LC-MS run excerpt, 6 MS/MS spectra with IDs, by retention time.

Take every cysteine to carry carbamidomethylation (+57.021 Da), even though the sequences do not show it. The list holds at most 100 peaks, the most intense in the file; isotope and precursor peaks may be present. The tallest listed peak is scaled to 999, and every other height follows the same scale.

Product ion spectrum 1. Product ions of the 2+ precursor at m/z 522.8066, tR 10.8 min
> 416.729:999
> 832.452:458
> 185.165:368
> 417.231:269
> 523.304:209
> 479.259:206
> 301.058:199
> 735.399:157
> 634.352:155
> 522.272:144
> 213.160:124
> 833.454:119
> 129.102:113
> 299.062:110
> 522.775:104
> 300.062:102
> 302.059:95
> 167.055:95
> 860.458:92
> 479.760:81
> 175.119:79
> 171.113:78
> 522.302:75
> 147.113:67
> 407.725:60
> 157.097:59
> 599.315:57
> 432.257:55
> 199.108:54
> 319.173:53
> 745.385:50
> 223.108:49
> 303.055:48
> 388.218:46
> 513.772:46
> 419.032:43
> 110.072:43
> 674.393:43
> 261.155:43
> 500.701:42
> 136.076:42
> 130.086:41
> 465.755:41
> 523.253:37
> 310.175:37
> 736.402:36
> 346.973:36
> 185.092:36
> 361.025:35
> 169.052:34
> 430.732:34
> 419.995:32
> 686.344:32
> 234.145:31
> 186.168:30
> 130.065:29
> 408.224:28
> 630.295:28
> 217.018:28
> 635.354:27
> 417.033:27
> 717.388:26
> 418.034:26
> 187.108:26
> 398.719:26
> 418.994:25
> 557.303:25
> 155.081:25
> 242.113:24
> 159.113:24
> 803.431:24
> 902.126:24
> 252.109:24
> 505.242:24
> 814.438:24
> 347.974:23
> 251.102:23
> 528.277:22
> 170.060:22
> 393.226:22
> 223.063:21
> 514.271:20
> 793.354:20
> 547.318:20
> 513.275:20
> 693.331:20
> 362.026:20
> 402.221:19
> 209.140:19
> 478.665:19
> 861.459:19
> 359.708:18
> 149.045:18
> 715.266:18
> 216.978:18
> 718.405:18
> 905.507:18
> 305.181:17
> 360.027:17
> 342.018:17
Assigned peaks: y1-H2O 129.102; y1-NH3 130.086; y1 147.113; int. PT-CO 171.113; a2 185.165; a2 13C 186.168; int. PT 199.108; b2 213.160; y2 234.145; y3 305.181; y7-H2O 2+ 407.725; y7-H2O 2+ 13C 408.224; y7 2+ 416.729; y7 2+ 13C 417.231; int. PTSK[GG] 528.277; y4 547.318; int. PTSK[GG]A 599.315; y5 634.352; y5 13C 635.354; int. PTSK[GG]AS 686.344; y6-H2O 717.388; y6 735.399; y6 13C 736.402; y7-H2O 814.438; y7 832.452; y7 13C 833.454
Rank 1: LVPTSK[GG]ASK - 0.99
Elemental formula: C45H81N13O15
Precursor error: +1.1 ppm
Matched intensity: 50%

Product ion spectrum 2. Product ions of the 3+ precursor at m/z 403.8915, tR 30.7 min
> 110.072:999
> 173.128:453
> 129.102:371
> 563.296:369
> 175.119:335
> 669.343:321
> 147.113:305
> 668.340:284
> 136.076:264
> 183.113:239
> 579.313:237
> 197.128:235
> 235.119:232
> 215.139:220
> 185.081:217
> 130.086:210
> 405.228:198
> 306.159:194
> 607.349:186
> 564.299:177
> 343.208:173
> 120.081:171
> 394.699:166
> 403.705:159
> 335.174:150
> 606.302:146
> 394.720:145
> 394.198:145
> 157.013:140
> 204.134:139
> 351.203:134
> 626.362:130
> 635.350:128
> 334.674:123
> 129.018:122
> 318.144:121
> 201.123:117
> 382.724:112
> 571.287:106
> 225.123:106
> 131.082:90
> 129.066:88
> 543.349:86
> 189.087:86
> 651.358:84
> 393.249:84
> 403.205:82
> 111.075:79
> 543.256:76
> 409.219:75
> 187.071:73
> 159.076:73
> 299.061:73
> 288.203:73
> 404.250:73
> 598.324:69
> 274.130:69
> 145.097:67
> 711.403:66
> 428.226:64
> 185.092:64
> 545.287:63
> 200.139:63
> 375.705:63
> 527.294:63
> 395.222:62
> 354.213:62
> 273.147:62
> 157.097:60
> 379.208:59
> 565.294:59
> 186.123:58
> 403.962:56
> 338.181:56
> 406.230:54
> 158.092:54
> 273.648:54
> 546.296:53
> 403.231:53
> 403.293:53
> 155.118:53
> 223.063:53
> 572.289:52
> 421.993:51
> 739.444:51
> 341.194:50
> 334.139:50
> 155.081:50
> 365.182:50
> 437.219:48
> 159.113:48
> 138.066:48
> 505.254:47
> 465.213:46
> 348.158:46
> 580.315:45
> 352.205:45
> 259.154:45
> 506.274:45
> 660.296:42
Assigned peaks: immonium H 110.072; immonium H 13C 111.075; b2 129.066; y1-H2O 129.102; y1-NH3 130.086; y1 147.113; y2-H2O 186.123; y2 204.134; y3 341.194; y4 428.226; y5 527.294; y6 598.324
Rank 1: GASPSVLAVSHGK - 0.99
Elemental formula: C52H88N16O17
Precursor error: +1.1 ppm
Matched intensity: 20%

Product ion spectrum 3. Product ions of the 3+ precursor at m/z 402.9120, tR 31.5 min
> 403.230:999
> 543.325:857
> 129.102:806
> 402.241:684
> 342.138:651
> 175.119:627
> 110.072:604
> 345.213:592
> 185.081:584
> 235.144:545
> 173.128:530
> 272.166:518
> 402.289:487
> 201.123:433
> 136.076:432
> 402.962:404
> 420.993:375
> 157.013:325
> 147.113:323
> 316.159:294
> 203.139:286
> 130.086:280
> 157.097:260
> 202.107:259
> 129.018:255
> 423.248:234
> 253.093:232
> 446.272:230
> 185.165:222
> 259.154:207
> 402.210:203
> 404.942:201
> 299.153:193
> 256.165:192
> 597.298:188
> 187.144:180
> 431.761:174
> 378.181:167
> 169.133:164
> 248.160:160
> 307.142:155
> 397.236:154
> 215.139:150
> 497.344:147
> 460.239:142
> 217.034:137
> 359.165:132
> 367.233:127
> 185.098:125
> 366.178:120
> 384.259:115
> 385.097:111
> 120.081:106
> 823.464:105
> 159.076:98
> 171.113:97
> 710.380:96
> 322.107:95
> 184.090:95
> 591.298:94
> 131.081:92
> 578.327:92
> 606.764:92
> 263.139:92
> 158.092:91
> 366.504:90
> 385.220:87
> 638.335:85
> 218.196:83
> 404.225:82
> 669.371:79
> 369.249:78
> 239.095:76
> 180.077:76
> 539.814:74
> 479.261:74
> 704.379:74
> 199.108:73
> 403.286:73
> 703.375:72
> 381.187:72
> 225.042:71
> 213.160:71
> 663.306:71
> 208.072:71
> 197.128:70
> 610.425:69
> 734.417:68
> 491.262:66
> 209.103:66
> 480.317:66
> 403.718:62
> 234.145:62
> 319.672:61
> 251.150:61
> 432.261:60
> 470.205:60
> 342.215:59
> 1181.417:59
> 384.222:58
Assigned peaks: immonium H 110.072; y1-H2O 129.102; y1-NH3 130.086; y1 147.113; y2 248.160; int. GVV 256.165; y5 2+ 299.153; y3 345.213; int. LHD 366.178; b4-NH3 367.233; int. GVVL 369.249; b4 384.259; p-NH3 3+ 397.236; b8-NH3 2+ 423.248; b8 2+ 431.761; b8 2+ 13C 432.261; y4 460.239; int. LLHD 479.261; b5-NH3 480.317; b5 497.344; y10 2+ 539.814; y5 597.298; b6 610.425; y6 710.380; y7 823.464
Rank 1: KGVVLLHDPTK - 0.99
Elemental formula: C55H95N15O15
Precursor error: +0.8 ppm
Matched intensity: 25%

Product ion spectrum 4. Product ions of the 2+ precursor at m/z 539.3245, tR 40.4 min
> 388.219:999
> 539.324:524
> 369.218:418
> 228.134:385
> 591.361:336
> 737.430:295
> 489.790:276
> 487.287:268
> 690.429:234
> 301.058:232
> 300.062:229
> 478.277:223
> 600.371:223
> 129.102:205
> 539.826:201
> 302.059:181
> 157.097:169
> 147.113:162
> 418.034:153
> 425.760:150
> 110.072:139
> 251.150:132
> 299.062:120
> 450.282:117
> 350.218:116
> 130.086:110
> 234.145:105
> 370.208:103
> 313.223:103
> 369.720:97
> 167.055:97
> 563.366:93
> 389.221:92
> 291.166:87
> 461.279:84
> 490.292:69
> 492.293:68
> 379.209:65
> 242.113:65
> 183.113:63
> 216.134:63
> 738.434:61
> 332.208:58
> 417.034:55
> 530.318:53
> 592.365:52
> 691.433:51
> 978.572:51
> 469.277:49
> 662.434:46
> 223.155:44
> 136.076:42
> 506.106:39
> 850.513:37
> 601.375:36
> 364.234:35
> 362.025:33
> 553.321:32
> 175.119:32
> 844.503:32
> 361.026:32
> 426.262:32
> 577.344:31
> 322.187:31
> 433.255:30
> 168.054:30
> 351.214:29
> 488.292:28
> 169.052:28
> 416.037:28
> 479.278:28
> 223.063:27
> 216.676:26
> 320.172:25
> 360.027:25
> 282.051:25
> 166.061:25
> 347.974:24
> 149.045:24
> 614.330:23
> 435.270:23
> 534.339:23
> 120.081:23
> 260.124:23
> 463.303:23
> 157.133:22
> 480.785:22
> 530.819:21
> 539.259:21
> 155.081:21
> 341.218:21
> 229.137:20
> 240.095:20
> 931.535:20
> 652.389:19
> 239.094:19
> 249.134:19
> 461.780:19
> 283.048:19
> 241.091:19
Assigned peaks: immonium H 110.072; a2 129.102; y1-NH3 130.086; y1 147.113; int. PG 155.081; b2 157.097; y2-H2O 216.134; int. LH-CO 223.155; b3 228.134; b3 13C 229.137; y2 234.145; int. PGS 242.113; int. LH 251.150; y3 291.166; a4 313.223; int. ALH 322.187; b4 341.218; int. HIV 350.218; int. LHI 364.234; y7 2+ 369.218; y7 2+ 13C 369.720; y4-H2O 370.208; int. GALH 379.209; y4 388.219; y4 13C 389.221; y8 2+ 425.760; y8 2+ 13C 426.262; int. ALHI 435.270; a5 450.282; y9 2+ 461.279; y9 2+ 13C 461.780; int. LHIV 463.303; y5-H2O 469.277; b5 478.277; b5 13C 479.278; y10-H2O 2+ 480.785; y5 487.287; y5 13C 488.292; y10 2+ 489.790; y10 2+ 13C 490.292; p-H2O 2+ 530.318; p-H2O 2+ 13C 530.819; p 2+ 539.324; p 2+ 13C 539.826; a6 563.366; b6 591.361; b6 13C 592.365; y6 600.371; y6 13C 601.375; a7 662.434; b7 690.429; b7 13C 691.433; y7 737.430; y7 13C 738.434; b9 844.503; y8 850.513; b10 931.535; y10 978.572
Rank 1: VGALHIVPGSK - 0.99
Elemental formula: C49H84N14O13
Precursor error: +0.2 ppm
Matched intensity: 78%

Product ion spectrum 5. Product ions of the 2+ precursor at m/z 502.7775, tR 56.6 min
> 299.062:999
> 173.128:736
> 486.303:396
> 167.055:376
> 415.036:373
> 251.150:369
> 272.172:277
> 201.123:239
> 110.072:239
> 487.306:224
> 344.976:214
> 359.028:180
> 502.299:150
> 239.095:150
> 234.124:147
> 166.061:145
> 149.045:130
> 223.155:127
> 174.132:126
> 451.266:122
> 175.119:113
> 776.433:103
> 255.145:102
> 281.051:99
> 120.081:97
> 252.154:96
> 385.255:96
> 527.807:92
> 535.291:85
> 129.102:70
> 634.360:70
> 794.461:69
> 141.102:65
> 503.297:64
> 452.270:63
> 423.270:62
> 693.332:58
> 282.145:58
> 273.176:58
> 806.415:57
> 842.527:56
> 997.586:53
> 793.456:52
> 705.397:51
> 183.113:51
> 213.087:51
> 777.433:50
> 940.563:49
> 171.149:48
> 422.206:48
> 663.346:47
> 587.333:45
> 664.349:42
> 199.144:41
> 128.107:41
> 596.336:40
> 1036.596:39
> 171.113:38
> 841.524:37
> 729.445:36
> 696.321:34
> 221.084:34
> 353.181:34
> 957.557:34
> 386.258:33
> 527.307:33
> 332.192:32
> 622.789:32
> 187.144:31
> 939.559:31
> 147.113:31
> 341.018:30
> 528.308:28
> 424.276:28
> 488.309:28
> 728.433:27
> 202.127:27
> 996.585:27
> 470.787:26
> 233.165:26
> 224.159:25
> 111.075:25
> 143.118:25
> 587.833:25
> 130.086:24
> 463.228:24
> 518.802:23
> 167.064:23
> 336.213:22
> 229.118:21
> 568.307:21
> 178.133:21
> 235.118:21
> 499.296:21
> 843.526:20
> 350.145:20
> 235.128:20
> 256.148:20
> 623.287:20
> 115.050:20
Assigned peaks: y1-H2O 129.102; y1-NH3 130.086; y1 147.113; a2 201.123; a2 13C 202.127; b2 229.118; b3-H2O 282.145; b4-H2O 353.181; y4 422.206; y5 535.291; y6 634.360; y7 705.397; y8 776.433; y8 13C 777.433
Rank 1: EVAAVLSGMK - 0.90
Elemental formula: C43H77N11O14S
Precursor error: +3.2 ppm
Matched intensity: 10%

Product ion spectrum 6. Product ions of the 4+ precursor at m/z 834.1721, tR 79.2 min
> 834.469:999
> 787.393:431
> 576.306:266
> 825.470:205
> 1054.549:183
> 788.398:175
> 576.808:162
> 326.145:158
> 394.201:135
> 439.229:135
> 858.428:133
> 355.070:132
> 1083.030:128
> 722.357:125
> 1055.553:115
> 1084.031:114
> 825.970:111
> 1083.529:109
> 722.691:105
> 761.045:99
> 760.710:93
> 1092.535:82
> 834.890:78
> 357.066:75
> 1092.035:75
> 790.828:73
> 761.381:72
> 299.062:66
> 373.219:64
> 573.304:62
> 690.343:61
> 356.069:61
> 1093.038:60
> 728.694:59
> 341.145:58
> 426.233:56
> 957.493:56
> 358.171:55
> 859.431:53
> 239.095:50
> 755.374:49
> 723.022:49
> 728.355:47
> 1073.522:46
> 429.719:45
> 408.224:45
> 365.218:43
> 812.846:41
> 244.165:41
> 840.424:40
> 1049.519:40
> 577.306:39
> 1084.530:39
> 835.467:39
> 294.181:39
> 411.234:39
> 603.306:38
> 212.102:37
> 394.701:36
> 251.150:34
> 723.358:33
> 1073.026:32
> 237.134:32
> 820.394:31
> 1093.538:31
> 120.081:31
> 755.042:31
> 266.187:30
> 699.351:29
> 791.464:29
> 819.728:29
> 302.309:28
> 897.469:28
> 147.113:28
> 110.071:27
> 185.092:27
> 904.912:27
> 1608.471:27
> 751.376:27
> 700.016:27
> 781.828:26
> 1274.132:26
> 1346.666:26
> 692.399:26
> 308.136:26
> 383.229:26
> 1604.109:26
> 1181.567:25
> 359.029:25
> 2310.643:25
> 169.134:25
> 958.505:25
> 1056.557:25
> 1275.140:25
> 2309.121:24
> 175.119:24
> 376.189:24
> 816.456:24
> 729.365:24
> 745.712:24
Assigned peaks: immonium H 110.071; immonium F 120.081; y1 175.119; int. SP 185.092; int. HV 237.134; int. HL 251.150; int. PPV 294.181; b3-H2O 308.136; b3 326.145; int. PPVA 365.218; y3 373.219; y7 2+ 394.201; y7 2+ 13C 394.701; a4 411.234; y8 2+ 429.719; b4 439.229; y11 2+ 576.306; y11 2+ 13C 576.808; y11 2+ 13C2 577.306; y5 603.306; y6 690.343; b18 3+ 699.351; b12 2+ 722.357; b19 3+ 728.355; b19 3+ 13C 728.694; b20 3+ 760.710; b20 3+ 13C 761.045; b20 3+ 13C2 761.381; y7 787.393; y7 13C 788.398; b14 2+ 840.424; y8 858.428; y8 13C 859.431; y9 957.493; y9 13C 958.505; y10 1054.549; y10 13C 1055.553; y10 13C2 1056.557; b19-H2O 2+ 1083.030; b19-H2O 2+ 13C 1083.529; b19-H2O 2+ 13C2 1084.031; b19-H2O 2+ 13C3 1084.530; b19 2+ 1092.035; b19 2+ 13C 1092.535; b19 2+ 13C2 1093.038; b19 2+ 13C3 1093.538; b23 2+ 1274.132; b11 1346.666
Rank 1: TSHLPLFEHFHPHVLTSDSPPVAPSTEPTR - 0.99
Elemental formula: C151H225N41O45
Precursor error: +0.4 ppm
Matched intensity: 54%

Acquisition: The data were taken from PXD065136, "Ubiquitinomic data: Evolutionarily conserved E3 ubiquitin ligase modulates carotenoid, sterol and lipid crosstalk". The sample was taken from Phaffia rhodozyma. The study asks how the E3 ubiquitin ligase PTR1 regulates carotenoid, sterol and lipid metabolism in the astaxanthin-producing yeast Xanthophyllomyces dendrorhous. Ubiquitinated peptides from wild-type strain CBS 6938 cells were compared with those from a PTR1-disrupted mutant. Experimental condition: strain: CBS 6938; genotype: wild type; material: cells; time: 12 h culture; extract: K-ε-GG ubiquitin remnant peptide enrichment. The peptides come from proteins digested with trypsin. Instrument: Q Exactive HF-X; fragmentation: HCD.